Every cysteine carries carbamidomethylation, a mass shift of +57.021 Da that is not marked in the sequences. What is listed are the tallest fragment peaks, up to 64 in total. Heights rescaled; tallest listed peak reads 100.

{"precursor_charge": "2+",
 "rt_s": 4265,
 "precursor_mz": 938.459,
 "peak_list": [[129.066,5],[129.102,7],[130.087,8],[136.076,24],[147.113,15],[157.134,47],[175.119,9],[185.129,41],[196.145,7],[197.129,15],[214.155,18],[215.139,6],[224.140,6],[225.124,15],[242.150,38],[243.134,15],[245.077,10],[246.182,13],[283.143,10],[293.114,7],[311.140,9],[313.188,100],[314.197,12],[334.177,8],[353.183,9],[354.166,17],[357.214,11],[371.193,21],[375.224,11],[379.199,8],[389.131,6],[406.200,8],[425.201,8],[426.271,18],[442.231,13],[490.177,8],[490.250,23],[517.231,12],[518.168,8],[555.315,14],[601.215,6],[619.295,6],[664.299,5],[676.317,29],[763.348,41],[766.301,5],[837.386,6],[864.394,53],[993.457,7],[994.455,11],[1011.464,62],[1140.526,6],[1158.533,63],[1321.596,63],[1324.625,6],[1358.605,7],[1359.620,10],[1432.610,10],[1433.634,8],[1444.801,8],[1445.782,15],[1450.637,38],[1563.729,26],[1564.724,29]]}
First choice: ALQLEYFFTSGEDEVK
Confidence: near certain
Modified residues: none
Share of listed intensity explained: 80%
Backbone bonds with an ion: 14 of 15
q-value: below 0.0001
What each peak is: 129.102 [y1-H2O] | 130.087 [y1-NH3] | 136.076 [Imm-Y] | 147.113 [y1] | 157.134 [a2] | 185.129 [b2] | 214.155 [int LQ-CO] | 215.139 [int LE-CO] | 225.124 [int LE-H2O] | 242.150 [int LQ] | 243.134 [int LE] | 245.077 [int ED] | 246.182 [y2] | 283.143 [int YF-CO] | 293.114 [int EY] | 311.140 [int YF] | 313.188 [b3] | 353.183 [int QLE-H2O] | 357.214 [y3-H2O] | 371.193 [int QLE] | 375.224 [y3] | 389.131 [int SGED] | 406.200 [int LEY] | 426.271 [b4] | 490.250 [y4] | 555.315 [b5] | 619.295 [y5] | 676.317 [y6] | 763.348 [y7] | 837.386 [y14-H2O²⁺] | 864.394 [y8] | 993.457 [y9-H2O] | 1011.464 [y9] | 1140.526 [y10-H2O] | 1158.533 [y10] | 1321.596 [y11] | 1450.637 [y12] | 1563.729 [y13] | 1564.724 [y13+i]

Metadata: Digested with trypsin. For these spectra the fragmentation method was HCD.